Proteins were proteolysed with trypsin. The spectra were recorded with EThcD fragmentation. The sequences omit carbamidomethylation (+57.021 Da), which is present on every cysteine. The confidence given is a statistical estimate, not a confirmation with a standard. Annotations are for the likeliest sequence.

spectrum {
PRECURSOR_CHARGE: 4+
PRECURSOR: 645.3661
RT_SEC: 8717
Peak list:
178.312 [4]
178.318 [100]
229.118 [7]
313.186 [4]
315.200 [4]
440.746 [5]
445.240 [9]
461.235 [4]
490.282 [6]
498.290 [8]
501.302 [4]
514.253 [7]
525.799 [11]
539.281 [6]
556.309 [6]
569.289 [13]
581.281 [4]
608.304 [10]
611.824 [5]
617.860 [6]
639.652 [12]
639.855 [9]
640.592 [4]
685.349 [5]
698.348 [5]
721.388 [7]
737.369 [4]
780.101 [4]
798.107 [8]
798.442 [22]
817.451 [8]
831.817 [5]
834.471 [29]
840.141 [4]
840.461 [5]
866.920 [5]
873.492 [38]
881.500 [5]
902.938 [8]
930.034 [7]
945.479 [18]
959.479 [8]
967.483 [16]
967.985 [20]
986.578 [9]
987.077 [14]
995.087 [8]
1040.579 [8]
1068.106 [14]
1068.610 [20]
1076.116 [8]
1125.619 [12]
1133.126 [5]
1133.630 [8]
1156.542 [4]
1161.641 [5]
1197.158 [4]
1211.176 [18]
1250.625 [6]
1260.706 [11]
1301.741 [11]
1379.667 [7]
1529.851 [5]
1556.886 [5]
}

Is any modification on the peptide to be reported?
None to report.

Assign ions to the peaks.
| m/z | ion |
|---|---|
| 498.290 | y8++ |
| 881.500 | y15++ |
| 1076.116 | y18++ |
| 1133.630 | y19++ |
| 315.200 | z2+ |
| 501.302 | z4+ |
| 440.746 | z7++ |
| 490.282 | z8++ |
| 525.799 | z9++ |
| 639.855 | z11++ |
| 873.492 | z15++ |
| 930.034 | z16++ |
| 986.578 | z17++ |
| 1068.106 | z18++ |
| 1125.619 | z19++ |
| 798.107 | z21+++ |
| 313.186 | b4+ |
| 817.451 | b8+ |
| 445.240 | c5+ |
| 608.304 | c6+ |
| 721.388 | c7+ |
| 834.471 | c8+ |
| 1301.741 | c12+ |
| 1529.851 | c14+ |
| 1133.126 | c21++ |
| 1211.176 | c22++ |
| 798.442 | z21+++ isotope |
| 987.077 | z17++ isotope |
| 1068.610 | z18++ isotope |

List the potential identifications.
1. LGAADYLIKPLEDLAVLEHSVRR (0.99)

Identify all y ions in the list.
y8, y15, y18 and y19.

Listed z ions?
z2, z4, z7, z8, z9, z11, z15, z16, z17, z18, z19 and z21.

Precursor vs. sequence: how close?
The error is +2.9 ppm, given a calculated m/z of 645.3642.